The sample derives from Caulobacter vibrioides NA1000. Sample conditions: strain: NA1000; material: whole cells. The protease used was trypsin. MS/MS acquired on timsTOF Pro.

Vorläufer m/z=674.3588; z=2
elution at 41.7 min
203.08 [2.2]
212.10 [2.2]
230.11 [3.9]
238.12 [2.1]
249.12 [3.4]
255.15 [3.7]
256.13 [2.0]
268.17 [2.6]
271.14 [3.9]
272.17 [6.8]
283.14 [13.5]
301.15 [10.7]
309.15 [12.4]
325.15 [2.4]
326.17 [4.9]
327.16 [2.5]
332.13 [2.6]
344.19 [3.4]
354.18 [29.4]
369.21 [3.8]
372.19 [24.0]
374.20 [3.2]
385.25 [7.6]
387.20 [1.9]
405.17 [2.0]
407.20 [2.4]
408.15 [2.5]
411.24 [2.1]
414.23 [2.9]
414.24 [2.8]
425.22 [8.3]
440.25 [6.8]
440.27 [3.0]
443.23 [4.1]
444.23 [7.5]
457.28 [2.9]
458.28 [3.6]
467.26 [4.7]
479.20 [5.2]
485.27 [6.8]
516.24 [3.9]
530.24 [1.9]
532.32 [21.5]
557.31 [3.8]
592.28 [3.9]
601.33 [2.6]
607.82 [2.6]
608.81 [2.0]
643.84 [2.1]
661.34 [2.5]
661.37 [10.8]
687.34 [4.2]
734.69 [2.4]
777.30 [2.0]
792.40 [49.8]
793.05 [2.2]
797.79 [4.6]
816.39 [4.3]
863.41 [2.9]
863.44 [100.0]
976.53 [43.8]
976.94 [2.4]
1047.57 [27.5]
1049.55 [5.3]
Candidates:
1. AGATAIAMEFIPR (99%)
Molecular formula: C60H98N16O17S | Monoisotopic mass: 1346.7017 Da | Error: +1.0 ppm | Protein match: NAD(P) transhydrogenase subunit alpha part 1 (CCNA_03414, A0A0H3CC88) | Residues: 113-125 | Organism: Caulobacter vibrioides | Measured neutral mass: 1346.703 Da | Order not fixed by the main ion series: A1-T4, P12-R13
Identified fragments:
203.08 [2.2] AM internal
212.10 [2.2] unknown
230.11 [3.9] unknown
238.12 [2.1] unknown
249.12 [3.4] unknown
255.15 [3.7] y(2)-NH3
256.13 [2.0] unknown
268.17 [2.6] unknown
271.14 [3.9] unknown
272.17 [6.8] y(2)
283.14 [13.5] b(4)-H2O
301.15 [10.7] b(4)
309.15 [12.4] unknown
325.15 [2.4] unknown
326.17 [4.9] unknown
327.16 [2.5] unknown
332.13 [2.6] AME internal
344.19 [3.4] a(5)
354.18 [29.4] b(5)-H2O
369.21 [3.8] unknown
372.19 [24.0] b(5)
374.20 [3.2] unknown
385.25 [7.6] y(3)
387.20 [1.9] unknown
405.17 [2.0] unknown
407.20 [2.4] unknown
408.15 [2.5] unknown
411.24 [2.1] unknown
414.23 [2.9] unknown
414.24 [2.8] unknown
425.22 [8.3] unknown
440.25 [6.8] unknown
440.27 [3.0] unknown
443.23 [4.1] unknown
444.23 [7.5] unknown
457.28 [2.9] a(6)
458.28 [3.6] unknown
467.26 [4.7] b(6)-H2O
479.20 [5.2] unknown
485.27 [6.8] b(6)
516.24 [3.9] unknown
530.24 [1.9] unknown
532.32 [21.5] y(4)
557.31 [3.8] unknown
592.28 [3.9] unknown
601.33 [2.6] y(11)-H2O^2
607.82 [2.6] unknown
608.81 [2.0] unknown
643.84 [2.1] unknown
661.34 [2.5] unknown
661.37 [10.8] y(5)
687.34 [4.2] b(8)
734.69 [2.4] unknown
777.30 [2.0] unknown
792.40 [49.8] y(6)
793.05 [2.2] unknown
797.79 [4.6] unknown
816.39 [4.3] b(9)
863.41 [2.9] unknown
863.44 [100.0] y(7)
976.53 [43.8] y(8)
976.94 [2.4] unknown
1047.57 [27.5] y(9)
1049.55 [5.3] unknown